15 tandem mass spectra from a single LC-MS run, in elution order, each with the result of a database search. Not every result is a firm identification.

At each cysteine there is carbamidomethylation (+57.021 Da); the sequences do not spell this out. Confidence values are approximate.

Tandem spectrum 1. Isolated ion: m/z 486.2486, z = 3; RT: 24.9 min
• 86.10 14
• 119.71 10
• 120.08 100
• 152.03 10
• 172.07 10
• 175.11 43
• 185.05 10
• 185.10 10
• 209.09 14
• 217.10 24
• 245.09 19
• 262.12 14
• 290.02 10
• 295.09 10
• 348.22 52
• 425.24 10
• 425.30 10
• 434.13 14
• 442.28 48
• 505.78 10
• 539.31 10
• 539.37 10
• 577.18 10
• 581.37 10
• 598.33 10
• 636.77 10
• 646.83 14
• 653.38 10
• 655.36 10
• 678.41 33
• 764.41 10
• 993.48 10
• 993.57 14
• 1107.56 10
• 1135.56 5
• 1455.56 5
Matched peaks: 86.10 is Imm-L/I, 120.08 is Imm-F, 175.11 is y1, 245.09 is b2-NH3, 262.12 is b2, 348.22 is y6^2+, 442.28 is y4, 505.78 is y9^2+, 581.37 is y5-NH3, 598.33 is y11^2+, 646.83 is y12-NH3^2+, 655.36 is y12^2+, 678.41 is y6-NH3
Top hit: FNGQADEPRPGLR
Confidence in the match: 90%
Monoisotopic mass: 1455.7219 Da

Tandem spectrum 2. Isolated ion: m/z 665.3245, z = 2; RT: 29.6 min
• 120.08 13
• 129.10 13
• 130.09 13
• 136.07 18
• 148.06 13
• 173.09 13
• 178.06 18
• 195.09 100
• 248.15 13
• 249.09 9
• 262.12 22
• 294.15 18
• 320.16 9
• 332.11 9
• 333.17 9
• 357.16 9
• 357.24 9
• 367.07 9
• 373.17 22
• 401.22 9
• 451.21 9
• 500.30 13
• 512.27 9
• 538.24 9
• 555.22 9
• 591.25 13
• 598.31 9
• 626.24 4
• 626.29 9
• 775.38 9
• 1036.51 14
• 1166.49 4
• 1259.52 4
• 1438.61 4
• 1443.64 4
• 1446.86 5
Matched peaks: 120.08 is Imm-F, 129.10 is y1-H2O, 130.09 is y1-NH3, 195.09 is b2, 294.15 is b3, 373.17 is y3-H2O, 538.24 is b5-NH3, 591.25 is y5, 598.31 is a6, 626.29 is b6, 775.38 is y7, 1036.51 is y9, 1166.49 is b11-NH3
Top hit: GHVFNALAEEDK
Confidence in the match: 90%
Monoisotopic mass: 1328.6361 Da

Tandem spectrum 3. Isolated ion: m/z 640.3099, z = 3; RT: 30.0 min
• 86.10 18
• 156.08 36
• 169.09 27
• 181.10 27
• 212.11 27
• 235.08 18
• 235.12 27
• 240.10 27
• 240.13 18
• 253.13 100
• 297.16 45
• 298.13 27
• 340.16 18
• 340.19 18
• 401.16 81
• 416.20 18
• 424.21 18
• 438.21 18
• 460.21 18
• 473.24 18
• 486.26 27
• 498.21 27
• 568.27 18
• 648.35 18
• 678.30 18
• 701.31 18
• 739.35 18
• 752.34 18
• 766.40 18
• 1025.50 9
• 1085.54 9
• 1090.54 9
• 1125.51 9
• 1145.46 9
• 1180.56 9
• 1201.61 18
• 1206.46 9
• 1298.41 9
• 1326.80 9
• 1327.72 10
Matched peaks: 86.10 is Imm-L/I, 156.08 is y1, 235.12 is y2-H2O, 240.13 is internal-APA, 253.13 is y2, 297.16 is internal-PAQ, 460.21 is b4, 568.27 is y5, 766.40 is y7, 1025.50 is b10
Top hit: TEQTQPTAPAQPTSDIPH
Confidence in the match: 90%
Monoisotopic mass: 1917.9068 Da

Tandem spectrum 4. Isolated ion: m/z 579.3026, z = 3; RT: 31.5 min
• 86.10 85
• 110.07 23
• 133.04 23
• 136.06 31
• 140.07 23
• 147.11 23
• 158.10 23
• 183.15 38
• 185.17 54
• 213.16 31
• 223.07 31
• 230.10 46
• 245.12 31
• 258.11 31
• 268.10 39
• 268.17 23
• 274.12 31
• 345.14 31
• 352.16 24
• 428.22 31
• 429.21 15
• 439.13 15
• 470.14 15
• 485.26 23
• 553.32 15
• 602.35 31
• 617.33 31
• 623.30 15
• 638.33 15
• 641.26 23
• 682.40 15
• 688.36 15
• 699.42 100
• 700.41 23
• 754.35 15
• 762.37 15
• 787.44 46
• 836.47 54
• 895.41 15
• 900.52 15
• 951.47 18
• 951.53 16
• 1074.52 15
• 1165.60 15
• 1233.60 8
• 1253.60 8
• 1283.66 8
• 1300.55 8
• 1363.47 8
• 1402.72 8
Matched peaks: 86.10 is Imm-L/I, 110.07 is Imm-H, 158.10 is y1-NH3, 185.17 is a2, 213.16 is b2, 245.12 is y2-NH3, 268.17 is internal-PGL, 352.16 is internal-VDH, 553.32 is b5-H2O, 602.35 is y6, 638.33 is y12-H2O^2+, 682.40 is y7-NH3, 688.36 is b13^2+, 699.42 is y7, 762.37 is y14^2+, 836.47 is y8, 951.53 is y9, 1165.60 is y11
Top hit: LVETQDVDHPGLAVSR
Confidence in the match: 90%
Monoisotopic mass: 1734.8901 Da

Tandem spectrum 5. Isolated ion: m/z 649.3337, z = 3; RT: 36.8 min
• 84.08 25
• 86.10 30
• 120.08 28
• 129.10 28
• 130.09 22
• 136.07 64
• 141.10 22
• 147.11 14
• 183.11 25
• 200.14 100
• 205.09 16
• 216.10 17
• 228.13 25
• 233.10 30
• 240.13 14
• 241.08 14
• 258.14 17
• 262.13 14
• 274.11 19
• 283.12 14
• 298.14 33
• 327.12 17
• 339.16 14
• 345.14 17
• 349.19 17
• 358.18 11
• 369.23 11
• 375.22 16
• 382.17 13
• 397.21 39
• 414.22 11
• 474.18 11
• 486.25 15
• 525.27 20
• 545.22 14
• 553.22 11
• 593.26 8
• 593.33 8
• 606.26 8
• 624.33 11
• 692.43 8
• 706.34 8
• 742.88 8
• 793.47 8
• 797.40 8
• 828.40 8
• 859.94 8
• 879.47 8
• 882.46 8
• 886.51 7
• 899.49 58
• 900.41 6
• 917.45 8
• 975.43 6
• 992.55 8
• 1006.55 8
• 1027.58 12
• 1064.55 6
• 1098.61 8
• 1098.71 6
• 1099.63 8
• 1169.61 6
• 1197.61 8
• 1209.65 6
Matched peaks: 84.08 is Imm-K-NH3, 86.10 is Imm-L/I, 120.08 is Imm-F, 129.10 is y1-H2O, 130.09 is y1-NH3, 147.11 is y1, 200.14 is a2, 216.10 is internal-SGA, 228.13 is b2, 258.14 is y2-H2O, 298.14 is internal-PAE, 345.14 is internal-SGAE, 358.18 is b3-NH3, 375.22 is y3, 397.21 is internal-PAEV, 486.25 is y4-NH3, 525.27 is internal-PAEVQ, 624.33 is internal-PAEVQV, 742.88 is y14^2+, 859.94 is y16^2+, 882.46 is y8-NH3, 899.49 is y8, 900.41 is b17^2+, 1027.58 is y9, 1098.61 is y10, 1197.61 is b12-H2O, 1209.65 is y11-H2O
Top hit: NIFSGAEEAKPAEVQVEK
Confidence in the match: 90%
Monoisotopic mass: 1944.9793 Da

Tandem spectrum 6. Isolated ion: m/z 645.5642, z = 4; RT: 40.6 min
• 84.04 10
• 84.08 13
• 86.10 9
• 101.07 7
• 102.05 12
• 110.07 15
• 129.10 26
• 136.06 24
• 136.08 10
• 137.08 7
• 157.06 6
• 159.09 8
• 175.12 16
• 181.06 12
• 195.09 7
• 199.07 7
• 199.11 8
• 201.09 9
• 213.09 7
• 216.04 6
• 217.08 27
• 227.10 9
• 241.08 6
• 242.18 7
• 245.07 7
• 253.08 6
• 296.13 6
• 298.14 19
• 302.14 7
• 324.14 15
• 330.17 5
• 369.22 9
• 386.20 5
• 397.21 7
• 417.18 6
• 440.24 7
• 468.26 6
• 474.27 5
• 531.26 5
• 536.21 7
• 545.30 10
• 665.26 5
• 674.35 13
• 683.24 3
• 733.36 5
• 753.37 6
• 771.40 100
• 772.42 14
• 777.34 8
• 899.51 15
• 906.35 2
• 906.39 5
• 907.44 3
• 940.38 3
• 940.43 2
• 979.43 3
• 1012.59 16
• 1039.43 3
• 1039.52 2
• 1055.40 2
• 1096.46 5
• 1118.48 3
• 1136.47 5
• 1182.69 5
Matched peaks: 84.04 is Imm-E-H2O, 84.08 is Imm-K-NH3, 86.10 is Imm-L/I, 101.07 is Imm-Q, 102.05 is Imm-E, 110.07 is Imm-H, 159.09 is Imm-W, 175.12 is y1, 195.09 is internal-HG, 201.09 is internal-EA, 217.08 is a2, 245.07 is b2, 298.14 is internal-PEA, 302.14 is internal-TEA, 386.20 is y7^2+, 397.21 is internal-PEAV, 474.27 is y4, 545.30 is y5, 674.35 is y6, 753.37 is y7-H2O, 771.40 is y7, 772.42 is y7 isotope, 899.51 is y8, 1012.59 is y9, 1182.69 is y11
Top hit: DEQGVWHGEETEAVLKPEAVAER
Confidence in the match: 90%
Monoisotopic mass: 2578.2300 Da

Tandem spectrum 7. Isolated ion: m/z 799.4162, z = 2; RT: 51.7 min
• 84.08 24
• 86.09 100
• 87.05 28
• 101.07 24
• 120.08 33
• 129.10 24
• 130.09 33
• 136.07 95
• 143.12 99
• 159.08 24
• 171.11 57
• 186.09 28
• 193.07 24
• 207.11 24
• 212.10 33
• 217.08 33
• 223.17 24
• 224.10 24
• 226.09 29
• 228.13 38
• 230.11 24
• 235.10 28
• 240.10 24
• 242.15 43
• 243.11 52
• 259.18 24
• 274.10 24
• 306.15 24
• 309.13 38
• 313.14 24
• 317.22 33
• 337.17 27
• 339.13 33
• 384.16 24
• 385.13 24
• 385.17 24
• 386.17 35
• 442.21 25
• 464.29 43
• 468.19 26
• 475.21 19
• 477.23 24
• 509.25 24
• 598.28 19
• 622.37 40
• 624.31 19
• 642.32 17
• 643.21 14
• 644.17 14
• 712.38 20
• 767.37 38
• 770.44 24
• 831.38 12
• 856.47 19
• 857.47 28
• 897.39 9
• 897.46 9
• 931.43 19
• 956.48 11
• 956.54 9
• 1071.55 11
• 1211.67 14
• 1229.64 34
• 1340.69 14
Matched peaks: 86.09 is Imm-L/I, 101.07 is Imm-Q, 120.08 is Imm-F, 143.12 is a2, 171.11 is b2, 242.15 is b3, 274.10 is internal-GTD, 306.15 is internal-FGT, 317.22 is y3, 464.29 is y4, 622.37 is y6, 856.47 is y8
Top hit: GLAQGTDVSFGTFGLK
Confidence in the match: 90%
Monoisotopic mass: 1596.8148 Da

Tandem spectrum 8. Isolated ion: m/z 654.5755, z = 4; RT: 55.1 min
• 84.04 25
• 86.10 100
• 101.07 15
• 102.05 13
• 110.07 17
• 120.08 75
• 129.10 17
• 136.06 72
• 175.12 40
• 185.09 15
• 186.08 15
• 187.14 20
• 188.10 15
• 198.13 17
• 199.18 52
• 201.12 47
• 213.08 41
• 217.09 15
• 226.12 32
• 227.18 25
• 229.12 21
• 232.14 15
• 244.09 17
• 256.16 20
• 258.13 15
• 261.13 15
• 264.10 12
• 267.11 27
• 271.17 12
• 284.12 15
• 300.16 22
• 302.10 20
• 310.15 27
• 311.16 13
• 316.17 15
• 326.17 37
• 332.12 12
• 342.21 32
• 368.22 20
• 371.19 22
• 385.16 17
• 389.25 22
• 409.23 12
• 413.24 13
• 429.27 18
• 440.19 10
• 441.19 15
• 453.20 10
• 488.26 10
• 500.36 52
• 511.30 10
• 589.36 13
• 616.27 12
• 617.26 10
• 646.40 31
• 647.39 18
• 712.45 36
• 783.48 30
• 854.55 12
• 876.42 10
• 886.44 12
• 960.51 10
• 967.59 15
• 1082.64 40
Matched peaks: 84.04 is Imm-E-H2O, 86.10 is Imm-L/I, 101.07 is Imm-Q, 102.05 is Imm-E, 120.08 is Imm-F, 175.12 is y1, 261.13 is b2, 271.17 is y2-NH3, 389.25 is y3, 589.36 is y5, 616.27 is b6-H2O, 617.26 is b6-NH3, 646.40 is y6, 876.42 is b8
Top hit: YPQSGTLEFSDVTVDQTTGSITLR
Confidence in the match: 90%
Monoisotopic mass: 2614.2762 Da

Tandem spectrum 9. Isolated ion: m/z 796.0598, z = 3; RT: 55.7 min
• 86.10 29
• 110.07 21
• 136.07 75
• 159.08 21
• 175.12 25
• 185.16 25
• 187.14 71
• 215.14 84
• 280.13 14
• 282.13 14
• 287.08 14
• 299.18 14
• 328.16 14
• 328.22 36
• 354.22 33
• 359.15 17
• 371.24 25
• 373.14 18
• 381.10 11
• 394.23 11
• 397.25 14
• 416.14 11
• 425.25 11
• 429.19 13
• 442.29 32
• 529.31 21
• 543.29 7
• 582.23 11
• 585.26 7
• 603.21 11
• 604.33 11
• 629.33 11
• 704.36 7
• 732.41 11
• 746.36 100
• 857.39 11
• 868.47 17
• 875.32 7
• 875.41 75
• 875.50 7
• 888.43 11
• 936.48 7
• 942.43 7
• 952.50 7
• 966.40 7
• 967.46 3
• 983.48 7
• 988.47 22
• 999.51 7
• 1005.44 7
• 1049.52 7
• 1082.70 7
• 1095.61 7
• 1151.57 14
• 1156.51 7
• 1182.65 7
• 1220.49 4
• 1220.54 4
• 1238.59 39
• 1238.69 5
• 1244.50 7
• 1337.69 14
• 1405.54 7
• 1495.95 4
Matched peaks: 86.10 is Imm-L/I, 159.08 is internal-SA, 175.12 is y1, 187.14 is a2, 215.14 is b2, 328.22 is b3, 354.22 is y3-NH3, 371.24 is y3, 425.25 is y4-NH3, 429.19 is y8-H2O^2+, 442.29 is y4, 529.31 is y5, 746.36 is y7, 857.39 is y8-H2O, 868.47 is b9-H2O, 875.41 is y8, 988.47 is y9, 1049.52 is b10, 1151.57 is y10, 1220.54 is y11-H2O, 1238.59 is y11, 1337.69 is y12
Top hit: TILVADEGSYVSYIEGCSAPVR
Confidence in the match: 99%
Monoisotopic mass: 2385.1522 Da

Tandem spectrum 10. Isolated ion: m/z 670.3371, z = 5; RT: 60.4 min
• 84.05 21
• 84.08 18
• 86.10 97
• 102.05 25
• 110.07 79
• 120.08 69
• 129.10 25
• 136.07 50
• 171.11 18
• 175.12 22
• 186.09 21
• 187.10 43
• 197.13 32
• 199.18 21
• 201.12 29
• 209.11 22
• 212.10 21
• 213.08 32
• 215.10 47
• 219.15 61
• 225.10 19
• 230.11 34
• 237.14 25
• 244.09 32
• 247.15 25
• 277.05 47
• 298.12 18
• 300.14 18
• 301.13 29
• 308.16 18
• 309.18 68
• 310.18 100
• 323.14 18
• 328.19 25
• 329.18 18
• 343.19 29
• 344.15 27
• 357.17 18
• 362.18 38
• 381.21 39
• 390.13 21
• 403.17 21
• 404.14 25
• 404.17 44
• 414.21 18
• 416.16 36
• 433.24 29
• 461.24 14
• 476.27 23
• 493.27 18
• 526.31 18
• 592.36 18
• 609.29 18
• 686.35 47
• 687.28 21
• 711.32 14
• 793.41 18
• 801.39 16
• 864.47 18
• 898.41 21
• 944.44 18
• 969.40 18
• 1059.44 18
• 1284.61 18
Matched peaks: 84.05 is Imm-E-H2O, 86.10 is Imm-L/I, 102.05 is Imm-E, 110.07 is Imm-H, 120.08 is Imm-F, 175.12 is y1, 219.15 is a2, 247.15 is b2, 300.14 is y7^3+, 328.19 is internal-DVL, 344.15 is b3-H2O, 362.18 is b3, 461.24 is b4, 526.31 is y4, 686.35 is y5, 711.32 is y12^2+, 801.39 is y6, 898.41 is y7, 1284.61 is y11
Top hit: FVDVLIGEGATQLLFVSHHAEDAPDCITHR
Confidence in the match: 90%
Monoisotopic mass: 3346.6405 Da

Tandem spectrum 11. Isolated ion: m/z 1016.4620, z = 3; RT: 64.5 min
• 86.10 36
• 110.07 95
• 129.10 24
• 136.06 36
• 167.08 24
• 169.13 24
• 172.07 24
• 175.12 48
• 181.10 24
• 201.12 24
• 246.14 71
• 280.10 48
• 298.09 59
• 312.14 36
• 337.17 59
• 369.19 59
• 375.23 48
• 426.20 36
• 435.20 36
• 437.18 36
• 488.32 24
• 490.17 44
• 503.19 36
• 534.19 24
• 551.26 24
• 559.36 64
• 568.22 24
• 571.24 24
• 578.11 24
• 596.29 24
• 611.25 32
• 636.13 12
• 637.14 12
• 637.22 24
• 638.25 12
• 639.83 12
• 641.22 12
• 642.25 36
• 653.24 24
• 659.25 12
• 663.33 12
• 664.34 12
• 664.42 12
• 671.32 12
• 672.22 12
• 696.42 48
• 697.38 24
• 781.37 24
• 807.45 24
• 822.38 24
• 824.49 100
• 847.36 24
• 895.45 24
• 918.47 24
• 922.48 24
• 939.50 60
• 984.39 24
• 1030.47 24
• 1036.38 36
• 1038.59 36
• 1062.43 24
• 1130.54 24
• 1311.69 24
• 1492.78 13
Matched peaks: 86.10 is Imm-L/I, 110.07 is Imm-H, 175.12 is y1, 280.10 is b2-H2O, 369.19 is a3, 375.23 is y3, 437.18 is internal-CIY, 488.32 is y4, 559.36 is y5, 696.42 is y6, 807.45 is y7-NH3, 824.49 is y7, 922.48 is y8-NH3, 939.50 is y8, 1038.59 is y9, 1130.54 is y18-H2O^2+, 1311.69 is y11
Top hit: (pyro)-QWVNMQDDYHCIYCIVDQHAITVR
Confidence in the match: 90%
Monoisotopic mass: 3046.3524 Da

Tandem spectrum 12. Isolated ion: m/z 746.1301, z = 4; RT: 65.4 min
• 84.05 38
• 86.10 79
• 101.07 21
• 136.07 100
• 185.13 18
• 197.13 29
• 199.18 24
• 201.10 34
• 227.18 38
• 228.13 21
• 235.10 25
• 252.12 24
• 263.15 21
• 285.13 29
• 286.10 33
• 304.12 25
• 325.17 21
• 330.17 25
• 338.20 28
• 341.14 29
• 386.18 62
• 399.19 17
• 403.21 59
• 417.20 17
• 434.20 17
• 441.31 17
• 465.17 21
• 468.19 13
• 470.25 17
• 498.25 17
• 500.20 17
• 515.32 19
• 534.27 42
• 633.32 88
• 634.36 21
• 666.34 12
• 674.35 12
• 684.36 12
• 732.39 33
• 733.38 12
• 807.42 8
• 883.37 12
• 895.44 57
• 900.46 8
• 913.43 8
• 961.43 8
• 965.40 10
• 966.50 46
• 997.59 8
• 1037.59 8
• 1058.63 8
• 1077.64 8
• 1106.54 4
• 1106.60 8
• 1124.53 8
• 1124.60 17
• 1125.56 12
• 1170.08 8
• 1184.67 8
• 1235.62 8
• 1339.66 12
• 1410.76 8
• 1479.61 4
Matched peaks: 84.05 is Imm-E-H2O, 86.10 is Imm-L/I, 101.07 is Imm-Q, 199.18 is a2, 227.18 is b2, 228.13 is internal-VQ, 286.10 is internal-TDS-H2O, 304.12 is internal-TDS, 330.17 is internal-LTD, 386.18 is y3-NH3, 403.21 is y3, 417.20 is internal-LTDS, 441.31 is b4, 534.27 is y4, 633.32 is y5, 732.39 is y6, 895.44 is y7, 966.50 is y8, 997.59 is b10-H2O, 1106.54 is y10-H2O, 1124.53 is y10, 1170.08 is y22^2+, 1235.62 is y11-NH3, 1339.66 is y12
Top hit: ILLTDSVSSVQIEDAASQSAAYVVMPMR
Confidence in the match: 90%
Monoisotopic mass: 2980.4886 Da

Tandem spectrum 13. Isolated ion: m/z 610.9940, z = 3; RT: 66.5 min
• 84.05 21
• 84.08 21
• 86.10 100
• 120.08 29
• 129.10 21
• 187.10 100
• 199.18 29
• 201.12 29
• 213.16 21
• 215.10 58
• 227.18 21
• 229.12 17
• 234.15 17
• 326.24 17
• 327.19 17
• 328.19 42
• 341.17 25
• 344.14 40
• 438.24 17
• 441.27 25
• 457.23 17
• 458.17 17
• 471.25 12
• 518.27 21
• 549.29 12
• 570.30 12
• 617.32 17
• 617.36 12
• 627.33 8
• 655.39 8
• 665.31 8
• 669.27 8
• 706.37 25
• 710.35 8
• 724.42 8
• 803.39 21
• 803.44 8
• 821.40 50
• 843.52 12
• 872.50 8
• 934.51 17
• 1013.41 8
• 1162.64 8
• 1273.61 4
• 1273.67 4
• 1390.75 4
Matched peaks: 84.08 is Imm-K-NH3, 86.10 is Imm-L/I, 129.10 is y1-H2O, 187.10 is a2, 199.18 is internal-LI-CO, 201.12 is internal-LS, 213.16 is internal-VL, 215.10 is b2, 227.18 is internal-LI, 229.12 is internal-VE, 234.15 is y2, 326.24 is internal-VLI, 328.19 is b3, 344.14 is internal-VED, 441.27 is b4, 457.23 is internal-IVED, 471.25 is internal-EDII, 706.37 is y7, 803.39 is y8-H2O, 821.40 is y8, 934.51 is y9, 1273.61 is y12-H2O, 1390.75 is y13
Top hit: DVLIVEDIIDSGNTLSK
Confidence in the match: 90%
Monoisotopic mass: 1829.9622 Da

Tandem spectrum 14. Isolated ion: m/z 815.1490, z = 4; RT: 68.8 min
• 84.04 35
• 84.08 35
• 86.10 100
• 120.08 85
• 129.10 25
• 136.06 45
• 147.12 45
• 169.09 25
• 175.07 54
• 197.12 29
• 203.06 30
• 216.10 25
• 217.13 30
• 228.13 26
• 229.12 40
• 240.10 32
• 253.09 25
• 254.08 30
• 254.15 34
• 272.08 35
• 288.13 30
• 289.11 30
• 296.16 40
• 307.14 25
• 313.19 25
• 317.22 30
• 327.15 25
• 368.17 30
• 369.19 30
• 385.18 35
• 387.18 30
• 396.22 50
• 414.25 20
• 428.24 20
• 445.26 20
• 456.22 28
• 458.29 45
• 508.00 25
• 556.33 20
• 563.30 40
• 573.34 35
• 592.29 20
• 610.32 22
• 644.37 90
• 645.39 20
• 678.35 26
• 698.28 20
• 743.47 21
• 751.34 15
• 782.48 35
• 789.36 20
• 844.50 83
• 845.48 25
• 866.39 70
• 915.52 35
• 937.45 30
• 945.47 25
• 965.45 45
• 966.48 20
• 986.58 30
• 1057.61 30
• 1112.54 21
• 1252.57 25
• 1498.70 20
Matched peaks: 84.04 is Imm-Q-NH3, 84.08 is Imm-K-NH3, 86.10 is Imm-L/I, 120.08 is Imm-F, 147.12 is y1, 175.07 is a2, 203.06 is b2, 272.08 is b3-H2O, 313.19 is internal-AVAA, 317.22 is y3, 385.18 is internal-AQQG, 414.25 is y8-NH3^2+, 428.24 is y4-NH3, 445.26 is y4, 556.33 is y5-NH3, 563.30 is internal-PAGTVH, 573.34 is y5, 644.37 is y6, 743.47 is y7, 844.50 is y8, 915.52 is y9, 986.58 is y10, 1057.61 is y11
Top hit: DSSQPAGTVHDMGVFASLDDAVAAATVAQQGLK
Confidence in the match: 90%
Monoisotopic mass: 3256.5670 Da

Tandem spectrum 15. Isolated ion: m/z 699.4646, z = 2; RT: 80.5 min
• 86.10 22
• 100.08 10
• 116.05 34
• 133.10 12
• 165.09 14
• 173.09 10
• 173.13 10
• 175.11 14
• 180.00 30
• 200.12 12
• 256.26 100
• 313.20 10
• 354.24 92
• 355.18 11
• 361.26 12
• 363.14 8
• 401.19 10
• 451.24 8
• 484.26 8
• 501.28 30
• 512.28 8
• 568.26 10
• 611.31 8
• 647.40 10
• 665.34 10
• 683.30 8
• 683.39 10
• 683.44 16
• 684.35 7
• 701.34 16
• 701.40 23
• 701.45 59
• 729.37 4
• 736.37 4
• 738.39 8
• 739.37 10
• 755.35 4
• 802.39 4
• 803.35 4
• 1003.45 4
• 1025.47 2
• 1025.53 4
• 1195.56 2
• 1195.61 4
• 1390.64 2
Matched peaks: 86.10 is Imm-L/I, 175.11 is y1, 647.40 is y6
Top hit: VALKLIIVSASKR
Confidence in the match: 60%
Other contenders: something unlisted [40%]

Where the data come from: Phosphoproteomic-style LC-MS/MS runs of what is probably Klebsiella pneumoniae, with peptides enriched by hydroxy acid-modified metal oxide chromatography (HAMMOC). Runs include enriched samples, a precipitate fraction and a magA-labelled sample set, each in duplicate. Phosphopeptide enrichment by HAMMOC (hydroxy acid-modified metal oxide chromatography) followed by LC-MS/MS; some runs analyse a precipitate fraction. The protease here was trypsin.